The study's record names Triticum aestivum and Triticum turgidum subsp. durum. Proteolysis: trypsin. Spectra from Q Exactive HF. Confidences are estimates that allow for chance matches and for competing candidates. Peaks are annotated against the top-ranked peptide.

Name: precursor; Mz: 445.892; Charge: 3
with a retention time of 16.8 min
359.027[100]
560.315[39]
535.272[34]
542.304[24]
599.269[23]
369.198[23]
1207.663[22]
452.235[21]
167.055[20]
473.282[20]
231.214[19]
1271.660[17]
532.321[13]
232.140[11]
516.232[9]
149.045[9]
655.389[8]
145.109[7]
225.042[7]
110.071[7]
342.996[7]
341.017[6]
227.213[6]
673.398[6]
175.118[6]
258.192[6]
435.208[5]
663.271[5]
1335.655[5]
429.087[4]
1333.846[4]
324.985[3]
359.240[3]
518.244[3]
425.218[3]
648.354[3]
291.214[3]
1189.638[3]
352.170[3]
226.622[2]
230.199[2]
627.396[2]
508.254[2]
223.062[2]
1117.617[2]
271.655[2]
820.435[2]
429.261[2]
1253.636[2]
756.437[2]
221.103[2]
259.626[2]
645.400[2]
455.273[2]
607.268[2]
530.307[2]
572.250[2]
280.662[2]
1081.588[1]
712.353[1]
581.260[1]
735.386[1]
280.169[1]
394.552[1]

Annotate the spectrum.
y1 +R: 175.118
y2 +G: 232.140
y3 +H: 369.198
y4 +M(+15.99): 516.232
y5 +M(+15.99): 663.271
b1 +(+144.10)-L: 258.192
b2 +T: 359.240
b3 +N: 473.282
b4 +S: 560.315
b5 +L: 673.398
b6 +M(+15.99): 820.435
y3-NH3: 352.170
y4-CH4SO: 452.235
y5-CH4SO: 599.269
y6-CH4SO: 712.353
b3-H2O: 455.273
b4-H2O: 542.304
b5-H2O: 655.389
b6-CH4SO: 756.437
a1: 230.199
a4: 532.321
a5: 645.400
parent: 1335.655
imm. H: 110.071
cleaved tag: 145.109

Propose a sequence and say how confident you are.
(+144.10)-LTNSLM(+15.99)M(+15.99)HGR
How sure: 0.99

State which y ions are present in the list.
y1, y2, y3, y4 and y5.